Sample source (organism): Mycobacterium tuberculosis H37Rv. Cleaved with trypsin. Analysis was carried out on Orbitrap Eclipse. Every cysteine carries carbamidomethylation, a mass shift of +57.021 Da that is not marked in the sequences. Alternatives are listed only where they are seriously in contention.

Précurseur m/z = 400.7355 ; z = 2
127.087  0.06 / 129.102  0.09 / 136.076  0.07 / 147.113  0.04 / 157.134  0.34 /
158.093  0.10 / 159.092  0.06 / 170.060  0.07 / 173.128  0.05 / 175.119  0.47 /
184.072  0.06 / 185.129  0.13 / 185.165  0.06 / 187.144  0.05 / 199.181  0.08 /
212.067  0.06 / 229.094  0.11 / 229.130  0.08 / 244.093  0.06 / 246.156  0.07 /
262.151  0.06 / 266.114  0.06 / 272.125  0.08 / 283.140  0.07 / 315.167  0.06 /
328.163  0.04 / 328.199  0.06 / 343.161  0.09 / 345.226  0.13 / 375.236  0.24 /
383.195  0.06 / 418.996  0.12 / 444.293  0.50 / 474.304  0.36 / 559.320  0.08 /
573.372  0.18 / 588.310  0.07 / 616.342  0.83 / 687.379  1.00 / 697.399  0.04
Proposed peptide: IAGDVVAR [near certain]
PTMs: none; Calculated monoisotopic mass: 799.4552 Da; Precursor mass error: +1.6 ppm
Labelled peaks: y1 175.119, y2 246.156, y3 345.226, y4 444.293, y5 559.320, y6 616.342, y7 687.379, b2 185.129, y1-17 158.093, y2-17 229.130, y3-17 328.199, a2 157.134, internal AGD 244.093, internal GDV 272.125, internal AGDV 343.161